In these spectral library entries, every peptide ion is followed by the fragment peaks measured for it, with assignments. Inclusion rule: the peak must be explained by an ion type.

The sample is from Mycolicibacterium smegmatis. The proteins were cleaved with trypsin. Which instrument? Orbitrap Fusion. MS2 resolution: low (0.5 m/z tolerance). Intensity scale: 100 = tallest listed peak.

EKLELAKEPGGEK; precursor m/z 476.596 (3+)
129.15 100 y(1)-H2O
147.13 15 y(1)
240.14 28 b(2)-H2O
244.20 26 y(5) 2+
258.17 8 b(2)
276.11 10 y(2)
353.18 13 b(3)-H2O or y(10) 3+
371.29 7 b(3)
372.60 11 y(7) 2+
390.20 20 y(4)
464.84 19 y(9) 2+
482.25 8 b(4)-H2O
487.28 70 y(5)
488.21 16 y(5) isotope
585.95 9 y(11) 2+
598.31 15 y(6)-H2O
616.32 14 y(6)
666.40 10 b(6)-H2O
744.37 8 y(7)
815.49 11 y(8)
Confidence: 0.99

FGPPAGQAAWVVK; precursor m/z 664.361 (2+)
129.14 19 y(1)-H2O
147.17 27 y(1)
159.06 10 imm(W)
246.19 17 y(2)
345.20 10 y(3)
513.98 38 y(10) 2+
531.31 12 y(4)
562.40 100 y(11) 2+
602.46 7 y(5)
673.46 9 y(6)
779.36 17 b(9)-H2O
858.51 18 y(8)
929.59 25 y(9)
930.53 8 y(9) isotope
1026.55 44 y(10)
1027.56 25 y(10) isotope
Confidence: 0.99

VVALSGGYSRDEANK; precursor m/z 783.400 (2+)
129.12 18 y(1)-H2O
147.10 14 y(1)
171.14 81 a(2)
199.20 87 b(2)
244.10 8 y(2)-NH3
261.18 17 y(2)
270.16 100 b(3)
355.15 9 a(4)
383.26 9 b(4)
461.22 7 y(4)
548.80 7 y(10) 2+
592.40 21 y(11) 2+
648.95 20 y(12) 2+
675.59 13 y(13)-H2O 2+
684.47 42 y(13) 2+
734.03 10 y(14) 2+
774.56 9 prec-H2O 2+
819.43 7 y(7)
1039.47 15 y(9)
1079.54 7 y(10)-NH3
1096.52 38 y(10)
1097.56 23 y(10) isotope
1105.60 8 b(11)
1165.45 7 y(11)-H2O
1166.54 15 y(11)-NH3
1183.58 93 y(11)
1184.51 31 y(11) isotope
1234.64 10 b(12)
1296.65 23 y(12)
1297.65 10 y(12) isotope
1305.64 7 b(13)
1367.70 27 y(13)
1368.64 12 y(13) isotope
Confidence: 0.99